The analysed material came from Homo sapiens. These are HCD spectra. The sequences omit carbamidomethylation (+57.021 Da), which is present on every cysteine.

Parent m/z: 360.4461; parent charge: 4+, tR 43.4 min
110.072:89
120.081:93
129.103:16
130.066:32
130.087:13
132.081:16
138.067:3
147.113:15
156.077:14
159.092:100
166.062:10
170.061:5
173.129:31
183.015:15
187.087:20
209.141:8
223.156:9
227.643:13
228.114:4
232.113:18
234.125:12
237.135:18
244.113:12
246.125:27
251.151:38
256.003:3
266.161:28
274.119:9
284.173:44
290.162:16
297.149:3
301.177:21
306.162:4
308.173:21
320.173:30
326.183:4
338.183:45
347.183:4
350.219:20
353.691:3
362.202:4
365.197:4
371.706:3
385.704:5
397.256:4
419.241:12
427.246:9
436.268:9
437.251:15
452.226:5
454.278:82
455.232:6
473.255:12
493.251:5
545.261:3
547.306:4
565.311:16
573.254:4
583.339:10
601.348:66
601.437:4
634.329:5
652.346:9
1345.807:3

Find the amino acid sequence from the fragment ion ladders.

With a charge of 4+, the precursor at m/z 360.4461 amounts to 1437.755 Da as a neutral molecule.

y ladder, starting at 19.018 for water plus a proton, read from the C-terminus:
y1 147.113: +128.095 = K
y2 284.173: +137.060 = H
y3 397.256: +113.083 = L/I
y4 454.278: +57.022 = G
y5 601.348: +147.070 = F
The whole peptide (MH+) lies 837.41 above the last y ion, matching a gap that this step does not resolve

From the N-terminus, the b series, with one proton (1.007) as its origin:
b 338.183: +337.176 = a gap that this step does not resolve
b 437.251: +99.068 = V
b 565.311: +128.060 = Q
b 652.346: +87.035 = S

Between the cleavages of b 652.346 and y 601.348, by the precursor mass: 186.08 = W

Sequence with mass gaps: [337.176 Da]VQSWFGLHK. Any L could be I.

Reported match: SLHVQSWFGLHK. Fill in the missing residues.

337.176 Da is SLH, whose residues add up to 337.175.
Calculated mass 1437.752 Da; observed 1437.755 Da.

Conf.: 99%
Annotation: y1 +K at 147.11, y2 +H at 284.17, y3 +L at 397.26, y4 +G at 454.28, y4++ at 227.64, y5 +F at 601.35, y5++ at 301.18, b3 +SLH at 338.18, b4 +V at 437.25, b5 +Q at 565.31, b6 +S at 652.35, b8++ +WF at 493.25, y1-H2O at 129.10, y1-NH3 at 130.09, y2-H2O at 266.16, y4-H2O at 436.27, y6-NH3++ at 385.70, b3-H2O at 320.17, b4-H2O at 419.24, b5-H2O at 547.31, b6-H2O at 634.33, a2 at 173.13, internal HV-CO at 209.14, internal LH-CO at 223.16, internal HV at 237.14, internal SW-CO at 246.13, internal LH at 251.15, internal SW at 274.12, internal GLH at 308.17, internal LHV at 350.22, internal HVQ at 365.20, internal HVQS at 452.23, Imm-H at 110.07, Imm-F at 120.08, Imm-W at 159.09